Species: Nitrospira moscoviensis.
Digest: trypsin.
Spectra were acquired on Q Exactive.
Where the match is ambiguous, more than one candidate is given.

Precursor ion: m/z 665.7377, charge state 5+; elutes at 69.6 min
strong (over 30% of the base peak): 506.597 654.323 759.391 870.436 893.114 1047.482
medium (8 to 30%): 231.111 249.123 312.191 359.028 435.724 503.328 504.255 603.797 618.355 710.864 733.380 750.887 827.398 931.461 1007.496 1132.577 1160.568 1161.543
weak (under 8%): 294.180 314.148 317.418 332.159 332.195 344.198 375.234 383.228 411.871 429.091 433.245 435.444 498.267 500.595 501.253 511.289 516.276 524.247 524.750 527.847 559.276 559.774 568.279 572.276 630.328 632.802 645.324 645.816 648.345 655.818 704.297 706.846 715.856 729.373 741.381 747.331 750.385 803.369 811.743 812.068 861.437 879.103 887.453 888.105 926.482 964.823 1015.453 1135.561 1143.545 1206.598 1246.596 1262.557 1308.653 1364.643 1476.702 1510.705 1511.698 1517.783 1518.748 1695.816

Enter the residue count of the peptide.
Length: 29 residues.

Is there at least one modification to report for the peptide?
No, none.

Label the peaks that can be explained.
y(3) +TVR 375.234, y(4) +K 503.328, y(5) +D 618.355, y(6) +D 733.380, y(7) +H 870.436, y(7)^2+ 435.724, y(8) +H 1007.496, y(8)^2+ 504.255, y(9) +Q 1135.561, y(9)^2+ 568.279, y(10) +A 1206.598, y(10)^2+ 603.797, y(11)^2+ +T 654.323, y(12)^2+ +I 710.864, y(13) +P 1517.783, y(13)^2+ 759.391, y(13)^3+ 506.597, y(21)^3+ 811.743, y(23)^3+ +PF 893.114, y(25)^3+ +TN 964.823, b(3) +AIF 332.195, b(4) +T 433.245, y(9)-18^2+ 559.276, y(9)-17^2+ 559.774, y(11)-18^2+ 645.324, y(11)-17^2+ 645.816, y(13)-18^2+ 750.385, y(13)-17^2+ 750.887, b(5)-18 516.276, b(6)-18 630.328, int FT-18 231.111, int FT 249.123, int PIT-18 294.180, int PIT 312.191, int PFV 344.198, int PITA 383.228, int PITAQ 511.289, int PITAQH 648.345

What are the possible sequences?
{"AIFTTNPFVRPDDYGIPITAQHHDDKTVR": "99%"}